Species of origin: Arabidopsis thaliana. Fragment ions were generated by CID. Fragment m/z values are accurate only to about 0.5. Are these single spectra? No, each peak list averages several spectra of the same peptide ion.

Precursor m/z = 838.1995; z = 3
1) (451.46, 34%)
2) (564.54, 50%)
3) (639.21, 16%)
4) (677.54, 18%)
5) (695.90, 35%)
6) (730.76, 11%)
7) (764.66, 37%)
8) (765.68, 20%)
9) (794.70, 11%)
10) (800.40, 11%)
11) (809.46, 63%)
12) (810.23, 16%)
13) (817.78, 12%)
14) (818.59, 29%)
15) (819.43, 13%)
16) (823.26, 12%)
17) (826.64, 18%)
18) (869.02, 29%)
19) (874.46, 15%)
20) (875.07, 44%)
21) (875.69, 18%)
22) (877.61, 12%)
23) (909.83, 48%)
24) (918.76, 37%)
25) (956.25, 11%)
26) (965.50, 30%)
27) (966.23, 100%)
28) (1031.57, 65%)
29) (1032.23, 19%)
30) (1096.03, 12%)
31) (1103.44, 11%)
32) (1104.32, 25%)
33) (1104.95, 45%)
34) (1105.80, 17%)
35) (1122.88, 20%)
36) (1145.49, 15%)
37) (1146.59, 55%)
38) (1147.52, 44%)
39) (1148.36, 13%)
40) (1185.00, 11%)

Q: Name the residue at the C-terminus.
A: Lysine, K.

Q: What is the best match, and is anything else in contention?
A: [+304.2054]-K[+304.2054]VVVENISSALSILK[+304.2054] (0.99)

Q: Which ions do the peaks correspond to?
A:
451.46  y1
564.54  y2
677.54  y3
695.90  b7^2
730.76  b8-H2O^2
764.66  y4
765.68  y4 iso1
818.59  b10^2 or b2-H2O
875.07  b11^2
877.61  y5
909.83  b12-H2O^2
918.76  b12^2
966.23  b13-H2O^2
1031.57  b14^2
1122.88  y8

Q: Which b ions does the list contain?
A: b7, b11, b12 and b14.

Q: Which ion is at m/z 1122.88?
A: m/z 1122.88 is labelled y8, which refers to the last 8 residues (SSALSILK), charge 1+.